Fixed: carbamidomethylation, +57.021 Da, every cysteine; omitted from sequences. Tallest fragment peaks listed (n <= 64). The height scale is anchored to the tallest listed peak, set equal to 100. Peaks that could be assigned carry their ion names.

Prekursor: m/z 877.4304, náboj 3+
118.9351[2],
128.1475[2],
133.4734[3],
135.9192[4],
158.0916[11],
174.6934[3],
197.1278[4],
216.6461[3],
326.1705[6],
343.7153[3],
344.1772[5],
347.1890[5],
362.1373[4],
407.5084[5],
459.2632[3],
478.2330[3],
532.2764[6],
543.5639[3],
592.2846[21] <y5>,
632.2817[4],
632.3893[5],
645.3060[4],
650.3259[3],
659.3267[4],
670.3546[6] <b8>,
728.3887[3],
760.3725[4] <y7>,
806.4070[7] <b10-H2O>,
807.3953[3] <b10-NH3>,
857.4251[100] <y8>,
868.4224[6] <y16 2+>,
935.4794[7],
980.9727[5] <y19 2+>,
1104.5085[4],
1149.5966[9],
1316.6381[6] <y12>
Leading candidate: VGGTNLGAPGAFGQSPFSQPPAPPHQN
Confidence: low, 60%
Close rivals: something unlisted [low, 40%]

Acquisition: Organism(s): Homo sapiens. Recorded for this sample: strain: HEK293; material: nuclear extract; extract: biotinylated RNA oligonucleotide pull-down. Proteolysis: trypsin. Recorded on Q Exactive. Charge deconvolution was applied to those fragments whose charge was readable.